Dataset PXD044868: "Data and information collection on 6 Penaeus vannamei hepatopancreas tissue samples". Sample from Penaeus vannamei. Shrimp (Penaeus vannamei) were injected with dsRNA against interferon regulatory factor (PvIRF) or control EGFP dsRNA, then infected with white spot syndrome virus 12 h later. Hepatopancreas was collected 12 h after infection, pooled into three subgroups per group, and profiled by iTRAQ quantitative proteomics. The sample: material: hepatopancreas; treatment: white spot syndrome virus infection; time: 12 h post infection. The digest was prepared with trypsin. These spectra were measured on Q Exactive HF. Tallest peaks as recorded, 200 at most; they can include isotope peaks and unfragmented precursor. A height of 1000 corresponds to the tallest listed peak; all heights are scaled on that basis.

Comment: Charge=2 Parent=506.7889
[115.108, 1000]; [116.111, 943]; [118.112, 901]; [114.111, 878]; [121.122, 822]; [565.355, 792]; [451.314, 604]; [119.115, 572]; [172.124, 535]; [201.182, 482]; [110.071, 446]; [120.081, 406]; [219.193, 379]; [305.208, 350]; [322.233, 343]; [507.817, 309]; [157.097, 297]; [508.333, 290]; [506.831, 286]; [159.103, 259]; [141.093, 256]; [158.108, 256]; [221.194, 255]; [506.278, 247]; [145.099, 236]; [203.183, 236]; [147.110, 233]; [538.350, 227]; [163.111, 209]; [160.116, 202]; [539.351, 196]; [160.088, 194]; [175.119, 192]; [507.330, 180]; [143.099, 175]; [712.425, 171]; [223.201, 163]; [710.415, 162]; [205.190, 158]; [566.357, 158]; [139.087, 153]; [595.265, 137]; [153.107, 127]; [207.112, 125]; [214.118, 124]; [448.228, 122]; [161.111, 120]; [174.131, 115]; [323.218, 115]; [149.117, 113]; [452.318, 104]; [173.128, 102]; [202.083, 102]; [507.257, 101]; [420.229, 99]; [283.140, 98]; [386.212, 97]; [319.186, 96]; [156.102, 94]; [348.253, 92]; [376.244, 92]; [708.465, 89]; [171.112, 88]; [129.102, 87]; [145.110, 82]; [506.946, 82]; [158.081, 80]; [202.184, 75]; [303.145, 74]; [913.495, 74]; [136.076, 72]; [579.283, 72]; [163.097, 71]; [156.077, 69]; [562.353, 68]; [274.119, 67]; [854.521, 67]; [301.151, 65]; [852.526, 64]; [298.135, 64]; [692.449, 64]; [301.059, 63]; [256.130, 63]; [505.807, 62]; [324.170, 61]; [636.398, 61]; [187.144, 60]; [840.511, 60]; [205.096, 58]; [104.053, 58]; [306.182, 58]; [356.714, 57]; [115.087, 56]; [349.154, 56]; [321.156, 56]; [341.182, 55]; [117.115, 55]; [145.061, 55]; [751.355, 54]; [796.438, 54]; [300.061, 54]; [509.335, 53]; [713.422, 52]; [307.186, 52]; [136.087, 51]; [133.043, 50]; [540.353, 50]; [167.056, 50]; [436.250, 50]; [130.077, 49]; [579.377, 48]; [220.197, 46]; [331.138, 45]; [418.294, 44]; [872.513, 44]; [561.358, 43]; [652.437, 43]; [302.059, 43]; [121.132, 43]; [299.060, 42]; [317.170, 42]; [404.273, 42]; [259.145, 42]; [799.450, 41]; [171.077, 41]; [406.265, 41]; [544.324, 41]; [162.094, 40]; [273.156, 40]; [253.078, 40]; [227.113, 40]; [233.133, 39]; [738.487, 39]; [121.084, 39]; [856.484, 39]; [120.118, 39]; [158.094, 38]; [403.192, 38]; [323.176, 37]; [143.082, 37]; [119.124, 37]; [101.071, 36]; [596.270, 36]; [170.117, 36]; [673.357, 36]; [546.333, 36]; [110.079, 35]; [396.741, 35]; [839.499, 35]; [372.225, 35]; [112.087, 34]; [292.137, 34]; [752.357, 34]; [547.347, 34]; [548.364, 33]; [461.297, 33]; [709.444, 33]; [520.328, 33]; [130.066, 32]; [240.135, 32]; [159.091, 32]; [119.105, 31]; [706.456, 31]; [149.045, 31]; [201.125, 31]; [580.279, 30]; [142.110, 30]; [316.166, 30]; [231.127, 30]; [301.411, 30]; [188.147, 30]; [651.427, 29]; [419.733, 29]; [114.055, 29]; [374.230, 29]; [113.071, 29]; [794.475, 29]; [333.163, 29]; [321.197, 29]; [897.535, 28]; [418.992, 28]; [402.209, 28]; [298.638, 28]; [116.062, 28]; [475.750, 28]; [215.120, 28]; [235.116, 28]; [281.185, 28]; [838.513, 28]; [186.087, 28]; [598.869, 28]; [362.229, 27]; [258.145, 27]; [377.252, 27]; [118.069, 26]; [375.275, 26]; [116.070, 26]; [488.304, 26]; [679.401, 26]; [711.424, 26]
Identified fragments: 451.314 -> y(1) | 565.355 -> y(3) | 712.425 -> y(4) | 356.714 -> y(4)++ | 799.450 -> y(5) | 856.484 -> y(6) | 913.495 -> y(7) | 157.097 -> b(2) | 214.118 -> b(3) | 301.151 -> b(4) | 547.347 -> y(3)-H2O | 419.733 -> y(6)-H2O++ | 420.229 -> y(6)-NH3++ | 139.087 -> b(2)-H2O | 283.140 -> b(4)-H2O | 129.102 -> a(2) | 273.156 -> a(4) | 202.083 -> internal-GGS | 305.208 -> cleaved tag | 114.111 -> reporter | 115.108 -> reporter | 116.111 -> reporter | 117.115 -> reporter | 118.112 -> reporter | 119.105 -> reporter | 119.115 -> reporter | 120.118 -> reporter | 121.122 -> reporter | 215.120 -> b(3) 13C | 452.318 -> y(1) 13C | 566.357 -> y(3) 13C | 713.422 -> y(4) 13C
Best hit: VGGSFGGK[+304.2054]
Match confidence: near certain
Elemental formula: C38[13C]7H73N12[15N]O13
Theoretical neutral mass: 1011.5656 Da
Bond coverage: 6 of 7
Source protein: Xanthine dehydrogenase (C7M84_013571, A0A3R7NW33)
Organism: Penaeus vannamei
Precursor neutral mass: 1011.563 Da